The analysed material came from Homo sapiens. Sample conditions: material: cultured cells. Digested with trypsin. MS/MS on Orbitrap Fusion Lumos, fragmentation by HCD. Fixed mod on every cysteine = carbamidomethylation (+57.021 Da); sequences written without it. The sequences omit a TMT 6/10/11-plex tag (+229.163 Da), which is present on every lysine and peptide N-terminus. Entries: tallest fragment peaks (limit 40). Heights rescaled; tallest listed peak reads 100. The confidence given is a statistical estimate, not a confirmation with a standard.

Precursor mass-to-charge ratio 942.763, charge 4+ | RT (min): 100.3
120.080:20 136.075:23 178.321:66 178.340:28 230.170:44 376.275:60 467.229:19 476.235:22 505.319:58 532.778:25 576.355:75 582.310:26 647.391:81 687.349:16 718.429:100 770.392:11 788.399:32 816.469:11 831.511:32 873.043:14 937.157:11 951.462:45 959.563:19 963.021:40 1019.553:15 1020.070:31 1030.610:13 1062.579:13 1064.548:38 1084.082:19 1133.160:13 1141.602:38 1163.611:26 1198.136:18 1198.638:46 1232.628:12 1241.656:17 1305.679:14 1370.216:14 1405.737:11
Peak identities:
y1	376.275
y2	505.319
y3	576.355
y4	647.391
y5	718.429
y6	831.511
y7	959.563
y8	1030.610
b5	687.349
b6	788.399
b7	951.462
b8	1064.548
b9	1163.611
b14(2+)	963.021
b15(2+)	1019.553
b16(2+)	1084.082
b17(2+)	1141.602
b18(2+)	1198.136
b19(2+)	1241.656
b20(2+)	1305.679
b6-H2O	770.392
F immonium	120.080
Y immonium	136.075
whole tag	230.170
b18(2+) 13C	1198.638
First choice: SPASDTYIVFGEAKIEDLSQQAQLAAAEK, 0.99
Mods: only the fixed ones
Matched intensity: 74%
Organism: Homo sapiens
Measured neutral mass: 3767.023 Da